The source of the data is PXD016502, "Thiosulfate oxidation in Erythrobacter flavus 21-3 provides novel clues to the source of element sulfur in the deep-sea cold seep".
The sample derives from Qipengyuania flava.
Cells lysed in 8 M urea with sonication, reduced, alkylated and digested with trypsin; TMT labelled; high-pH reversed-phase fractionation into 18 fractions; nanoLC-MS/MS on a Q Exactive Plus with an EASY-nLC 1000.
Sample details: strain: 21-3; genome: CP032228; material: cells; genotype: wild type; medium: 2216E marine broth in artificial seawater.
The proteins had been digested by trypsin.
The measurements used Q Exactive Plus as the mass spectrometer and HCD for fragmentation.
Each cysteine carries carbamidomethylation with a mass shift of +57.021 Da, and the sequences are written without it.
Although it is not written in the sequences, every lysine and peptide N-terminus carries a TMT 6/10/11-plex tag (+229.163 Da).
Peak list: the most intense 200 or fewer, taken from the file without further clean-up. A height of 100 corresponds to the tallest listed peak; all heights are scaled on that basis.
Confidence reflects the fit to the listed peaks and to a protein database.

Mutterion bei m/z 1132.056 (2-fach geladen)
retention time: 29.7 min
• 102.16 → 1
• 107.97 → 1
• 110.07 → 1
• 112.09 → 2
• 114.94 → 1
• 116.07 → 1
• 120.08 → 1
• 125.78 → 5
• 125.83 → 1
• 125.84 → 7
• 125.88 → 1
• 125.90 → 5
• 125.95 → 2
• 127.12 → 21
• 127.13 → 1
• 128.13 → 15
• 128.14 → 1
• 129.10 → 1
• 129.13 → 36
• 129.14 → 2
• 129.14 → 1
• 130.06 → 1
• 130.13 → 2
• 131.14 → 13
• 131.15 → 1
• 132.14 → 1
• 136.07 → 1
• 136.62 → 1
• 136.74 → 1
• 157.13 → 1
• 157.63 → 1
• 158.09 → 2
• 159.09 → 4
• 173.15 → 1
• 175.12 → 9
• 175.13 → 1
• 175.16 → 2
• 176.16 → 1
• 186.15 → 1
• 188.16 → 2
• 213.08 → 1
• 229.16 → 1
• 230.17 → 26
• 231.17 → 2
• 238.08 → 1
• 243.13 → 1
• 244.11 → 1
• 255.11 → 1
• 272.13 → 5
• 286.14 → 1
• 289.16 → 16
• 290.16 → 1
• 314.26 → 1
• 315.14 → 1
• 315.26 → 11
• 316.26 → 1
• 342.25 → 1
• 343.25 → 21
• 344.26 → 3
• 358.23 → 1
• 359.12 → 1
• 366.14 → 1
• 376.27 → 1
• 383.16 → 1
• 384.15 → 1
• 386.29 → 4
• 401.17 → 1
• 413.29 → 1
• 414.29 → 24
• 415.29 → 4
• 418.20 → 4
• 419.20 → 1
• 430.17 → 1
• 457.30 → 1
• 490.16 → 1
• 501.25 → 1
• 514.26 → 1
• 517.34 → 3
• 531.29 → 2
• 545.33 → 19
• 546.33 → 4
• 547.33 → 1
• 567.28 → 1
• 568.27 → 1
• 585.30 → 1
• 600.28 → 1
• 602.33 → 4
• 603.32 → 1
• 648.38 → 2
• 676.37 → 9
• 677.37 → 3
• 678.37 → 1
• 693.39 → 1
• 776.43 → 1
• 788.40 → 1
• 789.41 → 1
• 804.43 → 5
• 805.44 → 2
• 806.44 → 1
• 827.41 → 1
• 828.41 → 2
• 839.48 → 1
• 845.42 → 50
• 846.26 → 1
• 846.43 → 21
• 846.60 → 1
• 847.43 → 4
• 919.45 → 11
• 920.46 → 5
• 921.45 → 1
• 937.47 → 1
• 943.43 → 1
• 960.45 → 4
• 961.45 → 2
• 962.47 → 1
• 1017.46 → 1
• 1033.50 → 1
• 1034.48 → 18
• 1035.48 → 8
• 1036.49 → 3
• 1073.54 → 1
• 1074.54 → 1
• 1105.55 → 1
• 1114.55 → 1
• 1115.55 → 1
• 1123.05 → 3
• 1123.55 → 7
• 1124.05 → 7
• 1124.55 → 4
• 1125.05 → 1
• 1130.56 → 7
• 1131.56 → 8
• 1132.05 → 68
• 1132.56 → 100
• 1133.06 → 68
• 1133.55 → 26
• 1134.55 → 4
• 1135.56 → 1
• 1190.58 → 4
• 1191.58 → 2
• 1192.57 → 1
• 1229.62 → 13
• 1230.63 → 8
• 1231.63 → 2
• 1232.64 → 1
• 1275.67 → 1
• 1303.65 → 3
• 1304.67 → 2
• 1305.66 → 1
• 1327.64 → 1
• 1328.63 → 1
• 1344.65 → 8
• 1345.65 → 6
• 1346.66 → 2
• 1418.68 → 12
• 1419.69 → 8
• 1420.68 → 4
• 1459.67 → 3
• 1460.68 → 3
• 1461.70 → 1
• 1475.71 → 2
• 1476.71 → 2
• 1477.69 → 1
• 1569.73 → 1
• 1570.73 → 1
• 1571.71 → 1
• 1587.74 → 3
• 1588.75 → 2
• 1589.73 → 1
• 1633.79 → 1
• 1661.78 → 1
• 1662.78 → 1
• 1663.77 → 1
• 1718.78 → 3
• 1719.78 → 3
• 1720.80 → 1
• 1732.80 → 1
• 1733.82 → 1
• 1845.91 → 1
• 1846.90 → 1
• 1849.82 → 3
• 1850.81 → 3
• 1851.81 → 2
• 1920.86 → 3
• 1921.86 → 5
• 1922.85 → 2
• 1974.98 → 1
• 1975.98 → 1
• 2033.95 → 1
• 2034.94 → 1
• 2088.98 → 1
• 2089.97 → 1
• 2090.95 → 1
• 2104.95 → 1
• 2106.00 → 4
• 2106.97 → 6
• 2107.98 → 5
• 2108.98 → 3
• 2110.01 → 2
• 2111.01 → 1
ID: LAMMQDDVGIDGWAIENR (high, 99%)
Modifications: only the fixed ones | Theoretical neutral mass: 2262.0976 Da | Intensity explained: 87% | Cleavages seen: 16 of 17 | Protein: propionyl-CoA carboxylase (D0Y83_09495, A0A5P6NBS2) | Location: 325-342 | Taxon: Qipengyuania flava | Order taken from the database: V8-G9
Explained peaks:
112.09: imm. R-NH3
127.12: reporter
127.13: reporter
128.13: reporter
129.13: reporter
129.14: reporter
129.14: reporter
130.13: reporter
131.14: reporter
131.15: reporter
132.14: reporter isotope
158.09: y1-NH3
159.09: imm. W
175.12: y1
230.17: whole tag
231.17: whole tag isotope
244.11: int(GW)
272.13: y2-NH3
286.14: int(GID)
289.16: y2
290.16: y2 isotope
315.14: int(GWA)
315.26: a1
343.25: b1
344.26: b1 isotope
386.29: a2
401.17: y3-NH3
414.29: b2
415.29: b2 isotope
418.20: y3
419.20: y3 isotope
430.17: int(DGWA)
490.16: int(MQDD)
514.26: y4-NH3
517.34: a3
531.29: y4
545.33: b3
546.33: b3 isotope
585.30: y5-NH3
602.33: y5
648.38: a4
676.37: b4
677.37: b4 isotope
678.37: b4 2nd isotope
776.43: a5
788.40: y6
789.41: y6 isotope
804.43: b5
805.44: b5 isotope
806.44: b5 2nd isotope
827.41: y7-H2O
828.41: y7-NH3
845.42: y7
846.43: y7 isotope
847.43: y7 2nd isotope
919.45: b6
920.46: b6 isotope
921.45: b6 2nd isotope
943.43: y8-NH3
960.45: y8
961.45: y8 isotope
1017.46: b7-NH3
1034.48: b7
1035.48: b7 isotope
1036.49: b7 2nd isotope
1073.54: y9
1074.54: y9 isotope
1123.05: precursor-H2O++
1123.55: precursor-NH3++
1124.05: precursor-NH3++ isotope
1124.55: precursor-NH3++ 2nd isotope
1125.05: precursor-NH3++ 3rd isotope
1132.05: precursor++
1132.56: precursor++ isotope
1133.06: precursor++ 2nd isotope
1133.55: precursor++ 3rd isotope
1190.58: b9
1191.58: b9 isotope
1229.62: y11
1230.63: y11 isotope
1231.63: y11 2nd isotope
1232.64: y11 3rd isotope
1275.67: a10
1303.65: b10
1344.65: y12
1345.65: y12 isotope
1346.66: y12 2nd isotope
1418.68: b11
1419.69: b11 isotope
1459.67: y13
1460.68: y13 isotope
1461.70: y13 2nd isotope
1475.71: b12
1476.71: b12 isotope
1569.73: y14-H2O
1587.74: y14
1588.75: y14 isotope
1633.79: a13
1661.78: b13
1662.78: b13 isotope
1663.77: b13 2nd isotope
1718.78: y15
1719.78: y15 isotope
1732.80: b14
1845.91: b15
1849.82: y16
1920.86: y17
1921.86: y17 isotope
2088.98: b17
2089.97: b17 isotope